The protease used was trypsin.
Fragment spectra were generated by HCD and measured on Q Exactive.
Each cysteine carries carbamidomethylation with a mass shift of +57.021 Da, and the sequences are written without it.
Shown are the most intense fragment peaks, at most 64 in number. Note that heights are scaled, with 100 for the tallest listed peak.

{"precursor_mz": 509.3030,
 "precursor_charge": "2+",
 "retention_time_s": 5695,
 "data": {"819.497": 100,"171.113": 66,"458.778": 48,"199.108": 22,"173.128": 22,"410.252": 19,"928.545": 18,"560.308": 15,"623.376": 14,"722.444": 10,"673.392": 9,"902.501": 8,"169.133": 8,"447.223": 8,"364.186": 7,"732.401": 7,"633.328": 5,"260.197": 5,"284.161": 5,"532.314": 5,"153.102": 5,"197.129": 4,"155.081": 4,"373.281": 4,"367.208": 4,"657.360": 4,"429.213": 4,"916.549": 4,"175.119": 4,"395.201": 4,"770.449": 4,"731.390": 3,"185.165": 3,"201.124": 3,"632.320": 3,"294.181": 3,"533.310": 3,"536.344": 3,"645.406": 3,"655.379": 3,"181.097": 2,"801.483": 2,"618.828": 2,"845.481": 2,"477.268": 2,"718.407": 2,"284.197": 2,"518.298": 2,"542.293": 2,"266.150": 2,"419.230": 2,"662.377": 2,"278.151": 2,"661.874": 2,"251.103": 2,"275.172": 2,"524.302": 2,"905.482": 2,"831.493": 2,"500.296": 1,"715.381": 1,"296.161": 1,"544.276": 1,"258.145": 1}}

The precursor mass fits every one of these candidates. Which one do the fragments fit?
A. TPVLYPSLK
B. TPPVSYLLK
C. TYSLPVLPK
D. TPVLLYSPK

The answer is TPPVSYLLK, option B. Matched ions (b and y): 6 for A, 11 for B, 2 for C and 5 for D.

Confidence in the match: 99%
Marked peaks:
260.197: y2
373.281: y3
536.344: y4
623.376: y5
722.444: y6
819.497: y7
410.252: y7^2
916.549: y8
458.778: y8^2
199.108: b2
296.161: b3
801.483: y7-18
181.097: b2-18
278.151: b3-18
171.113: a2
500.296: precursor-18^2
169.133: internal-PV-28
197.129: internal-PV
251.103: internal-SY
266.150: internal-PVS-18
284.161: internal-PVS
294.181: internal-PPV
364.186: internal-SYL
447.223: internal-PVSY
477.268: internal-SYLL
544.276: internal-PPVSY
560.308: internal-PVSYL
657.360: internal-PPVSYL
673.392: internal-PVSYLL